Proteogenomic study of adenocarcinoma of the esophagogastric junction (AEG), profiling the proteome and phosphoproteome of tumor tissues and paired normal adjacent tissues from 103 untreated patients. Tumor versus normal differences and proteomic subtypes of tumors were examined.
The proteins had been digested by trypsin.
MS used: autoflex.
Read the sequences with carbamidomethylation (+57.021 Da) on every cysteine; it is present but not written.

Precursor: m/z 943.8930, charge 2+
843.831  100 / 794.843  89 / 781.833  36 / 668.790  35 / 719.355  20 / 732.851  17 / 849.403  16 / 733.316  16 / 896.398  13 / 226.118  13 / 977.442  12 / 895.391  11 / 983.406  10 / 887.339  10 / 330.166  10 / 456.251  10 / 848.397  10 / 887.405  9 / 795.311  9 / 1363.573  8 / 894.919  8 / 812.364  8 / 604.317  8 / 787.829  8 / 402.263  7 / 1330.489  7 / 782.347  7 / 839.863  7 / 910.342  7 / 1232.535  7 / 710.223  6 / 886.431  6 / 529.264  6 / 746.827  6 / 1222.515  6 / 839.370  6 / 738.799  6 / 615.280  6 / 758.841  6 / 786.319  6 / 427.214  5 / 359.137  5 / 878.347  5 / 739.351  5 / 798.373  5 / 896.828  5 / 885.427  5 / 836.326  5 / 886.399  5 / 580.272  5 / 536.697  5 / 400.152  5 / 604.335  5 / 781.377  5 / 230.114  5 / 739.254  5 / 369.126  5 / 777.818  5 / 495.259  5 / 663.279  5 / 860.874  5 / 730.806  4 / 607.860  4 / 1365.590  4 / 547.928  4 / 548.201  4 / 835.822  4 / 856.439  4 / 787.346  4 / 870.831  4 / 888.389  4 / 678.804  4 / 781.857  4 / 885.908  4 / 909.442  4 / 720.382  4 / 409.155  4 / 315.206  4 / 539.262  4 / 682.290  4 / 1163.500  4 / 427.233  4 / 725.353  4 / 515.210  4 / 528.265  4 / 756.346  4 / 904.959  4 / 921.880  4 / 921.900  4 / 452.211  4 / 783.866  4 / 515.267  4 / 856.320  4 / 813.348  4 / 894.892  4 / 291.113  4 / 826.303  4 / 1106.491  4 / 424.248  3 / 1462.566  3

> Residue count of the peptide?
17 residues.

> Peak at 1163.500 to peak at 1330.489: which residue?
The residue matching the gap of 166.989 is serine (S) with phosphorylation, residue mass 166.998.

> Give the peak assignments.
402.263	y4
539.262	b5-H2O
604.335	y6
682.290	y13-H3PO4++
710.223	internal PQMS(ph)GE
719.355	y7
794.843	y15-H3PO4++
795.311	y14++
812.364	b8-H3PO4
843.831	y15++
848.397	y8
878.347	y16-H2O++
887.339	y16++
894.892	prec-H3PO4++
910.342	b8
977.442	y9
1106.491	y10
1163.500	y11
1232.535	y12-H3PO4
1330.489	y12
1363.573	y13-H3PO4

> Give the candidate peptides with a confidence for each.
1. LSPQMS(ph)GEEEDSDLAAK	secure, 99%

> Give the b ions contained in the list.
b8.

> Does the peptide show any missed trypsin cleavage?
No.

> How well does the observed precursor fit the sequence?
From the calculated m/z, 943.8899, an error of +3.3 ppm follows.

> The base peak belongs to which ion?
m/z 843.831: y15++, the last 15 residues (PQMSGEEEDSDLAAK), charge 2+.